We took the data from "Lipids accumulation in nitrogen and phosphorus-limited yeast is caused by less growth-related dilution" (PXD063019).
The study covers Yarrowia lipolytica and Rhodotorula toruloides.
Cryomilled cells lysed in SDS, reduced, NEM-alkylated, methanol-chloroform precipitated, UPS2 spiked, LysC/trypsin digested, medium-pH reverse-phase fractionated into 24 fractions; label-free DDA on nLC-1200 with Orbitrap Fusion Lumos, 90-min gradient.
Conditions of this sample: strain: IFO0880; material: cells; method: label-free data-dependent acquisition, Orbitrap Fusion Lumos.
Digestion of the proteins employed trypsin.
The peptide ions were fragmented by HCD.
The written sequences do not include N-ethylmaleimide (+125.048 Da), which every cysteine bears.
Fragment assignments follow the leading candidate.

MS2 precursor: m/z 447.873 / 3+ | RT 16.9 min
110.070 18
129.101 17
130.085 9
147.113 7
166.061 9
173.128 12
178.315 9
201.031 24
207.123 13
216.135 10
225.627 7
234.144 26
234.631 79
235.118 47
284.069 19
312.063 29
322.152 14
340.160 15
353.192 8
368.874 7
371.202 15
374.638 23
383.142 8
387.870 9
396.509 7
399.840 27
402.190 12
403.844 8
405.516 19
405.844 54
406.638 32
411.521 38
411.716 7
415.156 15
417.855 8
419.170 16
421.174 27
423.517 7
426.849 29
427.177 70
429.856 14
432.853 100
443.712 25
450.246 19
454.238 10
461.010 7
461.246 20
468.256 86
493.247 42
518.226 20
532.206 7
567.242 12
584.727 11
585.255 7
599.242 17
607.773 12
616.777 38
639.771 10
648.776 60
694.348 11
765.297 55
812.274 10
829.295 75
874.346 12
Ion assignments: 147.11 = y1, 234.14 = y2, 371.20 = y3, 468.26 = y4, 234.63 = y4++, 443.71 = y7++, 493.25 = y8++, 874.35 = b6, 129.10 = y1-H2O, 130.09 = y1-NH3, 216.14 = y2-H2O, 353.19 = y3-H2O, 450.25 = y4-H2O, 225.63 = y4-H2O++, 411.72 = y7-CH4SO++, 461.25 = y8-CH4SO++, 322.15 = internal-PHS, 419.17 = internal-M(+15.99)RD, 110.07 = imm(H)
Possible sequences:
1. CQVM(+15.99)RDPHSK	99%
Molecular formula: C54H88N18O18S2 | Bonds covered: 6 of 9 | Neutral mass: 1340.597 Da